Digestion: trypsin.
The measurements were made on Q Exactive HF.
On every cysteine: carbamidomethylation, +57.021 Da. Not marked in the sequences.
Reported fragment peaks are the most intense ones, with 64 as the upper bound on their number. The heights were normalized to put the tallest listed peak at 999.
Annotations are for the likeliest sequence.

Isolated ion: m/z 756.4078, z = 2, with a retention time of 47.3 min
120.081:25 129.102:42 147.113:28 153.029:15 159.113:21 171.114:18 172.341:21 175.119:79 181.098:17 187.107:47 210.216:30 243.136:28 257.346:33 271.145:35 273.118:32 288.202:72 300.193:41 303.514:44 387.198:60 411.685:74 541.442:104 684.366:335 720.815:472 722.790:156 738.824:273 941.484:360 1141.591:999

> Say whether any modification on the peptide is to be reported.
None to report.

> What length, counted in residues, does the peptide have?
Its length is 14 residues.

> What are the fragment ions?
159.113 a(2), 175.119 y(1), 187.107 b(2), 243.136 internal LE, 273.118 y(2)-17, 300.193 b(3), 387.198 y(3), 684.366 y(6), 941.484 y(8), 1141.591 y(10)

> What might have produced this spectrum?
#1 SVIASLEQPLSPDR: 99%

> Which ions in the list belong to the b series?
b2 and b3.

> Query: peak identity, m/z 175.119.
The identity of the m/z 175.119 peak is y(1): the last residue (R), charge 1+.

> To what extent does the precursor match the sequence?
m/z calculated: 756.4068. Resulting error: +1.3 ppm.

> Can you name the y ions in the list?
y1, y3, y6, y8 and y10.